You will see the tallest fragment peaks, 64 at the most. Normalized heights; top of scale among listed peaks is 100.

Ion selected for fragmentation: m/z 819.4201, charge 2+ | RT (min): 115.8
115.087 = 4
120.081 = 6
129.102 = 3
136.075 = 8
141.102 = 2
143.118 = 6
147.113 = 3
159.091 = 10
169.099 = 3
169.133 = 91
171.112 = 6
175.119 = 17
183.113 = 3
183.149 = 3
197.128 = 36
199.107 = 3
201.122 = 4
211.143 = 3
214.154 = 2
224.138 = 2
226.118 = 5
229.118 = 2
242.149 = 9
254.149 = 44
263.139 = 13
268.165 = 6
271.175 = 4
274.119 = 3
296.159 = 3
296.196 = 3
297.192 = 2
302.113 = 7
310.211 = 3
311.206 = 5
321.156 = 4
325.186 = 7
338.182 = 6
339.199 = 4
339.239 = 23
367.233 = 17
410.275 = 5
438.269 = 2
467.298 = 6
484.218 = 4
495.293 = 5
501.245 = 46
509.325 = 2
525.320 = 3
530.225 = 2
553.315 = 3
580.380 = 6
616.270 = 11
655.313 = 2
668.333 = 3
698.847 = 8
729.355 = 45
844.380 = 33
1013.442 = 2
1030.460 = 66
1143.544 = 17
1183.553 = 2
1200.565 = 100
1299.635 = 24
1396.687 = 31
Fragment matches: y(1) 175.119, y(2) 338.182, y(3) 501.245, y(4) 616.270, y(5) 729.355, y(6) 844.380, y(7) 1030.460, y(8) 1143.544, y(9) 1200.565, y(10) 1299.635, y(11) 1396.687, y(11)++ 698.847, b(3) 242.149, b(4) 339.199, b(5) 438.269, b(6) 495.293, y(2)-NH3 321.156, y(3)-NH3 484.218, y(7)-NH3 1013.442, b(3)-H2O 224.138, a(3) 214.154, a(4) 311.206, a(5) 410.275, a(6) 467.298, int(GL-CO) 143.118, int(PV-CO) 169.133, int(GL) 171.112, int(LP-CO) 183.149, int(PV) 197.128, int(DL-CO) 201.122, int(LP) 211.143, int(DL) 229.118, int(PVG) 254.149, int(GLP) 268.165, int(WD-CO) 274.119, int(WD) 302.113, int(LPV) 310.211, int(GLPV) 367.233, int(WDLD) 530.225, int(PVGLW) 553.315, imm. Y 136.075, imm. W 159.091
Peptide candidates: {"AGLPVGLWDLDYYR": "99%"}
Mods: none
Molecular formula: C78H112N18O21
Precursor error: +0.4 ppm
Share of listed intensity explained: 87%
Backbone bonds with an ion: 11 of 13
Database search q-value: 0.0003
Residues the ladder does not order: A1-L3

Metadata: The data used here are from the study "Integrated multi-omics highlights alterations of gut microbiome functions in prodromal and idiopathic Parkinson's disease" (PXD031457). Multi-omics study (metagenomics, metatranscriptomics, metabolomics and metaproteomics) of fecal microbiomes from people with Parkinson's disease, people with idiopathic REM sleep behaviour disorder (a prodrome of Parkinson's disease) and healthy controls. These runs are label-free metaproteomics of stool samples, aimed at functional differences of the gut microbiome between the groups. Experimental condition: organism: human gut metagenome; material: feces. Protease for the digest: trypsin. Analysis was carried out on Q Exactive HF.